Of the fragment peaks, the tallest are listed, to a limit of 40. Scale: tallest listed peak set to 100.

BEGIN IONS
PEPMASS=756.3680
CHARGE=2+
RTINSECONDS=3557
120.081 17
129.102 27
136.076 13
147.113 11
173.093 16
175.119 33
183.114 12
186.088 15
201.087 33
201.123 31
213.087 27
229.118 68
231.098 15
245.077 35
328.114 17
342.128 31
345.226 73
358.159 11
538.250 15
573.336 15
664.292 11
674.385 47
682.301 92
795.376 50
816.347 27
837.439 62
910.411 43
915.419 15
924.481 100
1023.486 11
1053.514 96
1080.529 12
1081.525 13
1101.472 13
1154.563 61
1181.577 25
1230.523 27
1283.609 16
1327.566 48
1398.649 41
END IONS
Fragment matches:
- 175.119: y1
- 345.226: y3
- 573.336: y5
- 674.385: y6
- 837.439: y7
- 924.481: y8
- 1053.514: y9
- 1154.563: y10
- 1283.609: y11
- 1398.649: y12
- 229.118: b2
- 358.159: b3
- 201.123: a2
- 213.087: ET-18 internal
- 231.098: ET internal
- 245.077: DE internal
- 136.076: imm. Y
Match: IDETESYTLDGIR
Est. probability: 0.99
Molecular formula: C64H102N16O26
Share of listed intensity explained: 56%
Cleavages seen: 10 of 12
Source protein: Chorismate mutase (A0A3Q7FBA0)
Residues: 16-28
Protein's organism: Solanum lycopersicum

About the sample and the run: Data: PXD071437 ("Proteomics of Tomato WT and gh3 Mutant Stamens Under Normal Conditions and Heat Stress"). Sample from Solanum lycopersicum. Conditions of this sample: strain: Micro-Tom; material: stamens from 10 mm floral buds. Protease for the digest: trypsin. Source instrument: Q Exactive.